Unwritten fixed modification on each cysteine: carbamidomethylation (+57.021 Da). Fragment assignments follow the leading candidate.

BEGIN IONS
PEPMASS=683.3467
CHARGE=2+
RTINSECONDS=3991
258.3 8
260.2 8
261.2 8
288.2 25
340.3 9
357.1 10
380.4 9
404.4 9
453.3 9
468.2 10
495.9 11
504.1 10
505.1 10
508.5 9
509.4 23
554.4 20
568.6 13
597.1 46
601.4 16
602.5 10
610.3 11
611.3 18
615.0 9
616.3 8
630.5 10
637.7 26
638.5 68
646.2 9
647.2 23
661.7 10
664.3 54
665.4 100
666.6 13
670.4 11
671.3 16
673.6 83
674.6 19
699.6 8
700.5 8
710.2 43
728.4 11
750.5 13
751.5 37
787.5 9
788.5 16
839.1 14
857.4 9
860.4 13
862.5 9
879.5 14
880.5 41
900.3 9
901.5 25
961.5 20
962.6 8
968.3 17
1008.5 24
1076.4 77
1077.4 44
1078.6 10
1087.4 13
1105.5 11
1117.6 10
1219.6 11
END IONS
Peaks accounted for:
* 380.4 = y3
* 509.4 = y4
* 638.5 = y5
* 751.5 = y6
* 880.5 = y7
* 1008.5 = y8
* 554.4 = y9 2+
* 728.4 = b6
* 857.4 = b7
* 862.5 = y7-H2O
* 340.3 = b3-H2O
* 468.2 = b4-H2O
Candidates, best first:
- EEVQELEELNK(+6.02) (0.50)
- EEVQEIEELNK(+6.02) (0.50)
Observed mass: 1364.679 Da

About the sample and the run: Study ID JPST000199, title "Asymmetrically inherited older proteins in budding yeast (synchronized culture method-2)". The specimen is from Saccharomyces cerevisiae. Sample details: run type: fraction series; material: daughter cells; time: one synchronized cell cycle from virgin G1 cells; fraction: 2. Digested with trypsin. MS used: LTQ Orbitrap. Fragment tolerance: 0.5 m/z.